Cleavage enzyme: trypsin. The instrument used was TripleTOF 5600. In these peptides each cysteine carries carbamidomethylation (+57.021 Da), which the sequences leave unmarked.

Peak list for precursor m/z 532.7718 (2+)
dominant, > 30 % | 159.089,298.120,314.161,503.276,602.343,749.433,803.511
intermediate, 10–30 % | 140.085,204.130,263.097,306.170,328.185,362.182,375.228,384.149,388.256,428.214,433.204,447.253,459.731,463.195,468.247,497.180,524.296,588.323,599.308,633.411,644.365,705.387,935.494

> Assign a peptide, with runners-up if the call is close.
[Acetyl]-SWFVDLAGK
Certainty: near certain

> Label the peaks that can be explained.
{"204.130": "y2", "388.256": "y4", "503.276": "y5", "602.343": "y6", "935.494": "y8", "468.247": "y8++", "463.195": "b3", "459.731": "y8-NH3++", "298.120": "b2-H2O", "328.185": "internal VDL", "159.089": "immonium W"}

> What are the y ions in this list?
y2, y4, y5, y6 and y8.

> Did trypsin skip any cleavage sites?
It has none.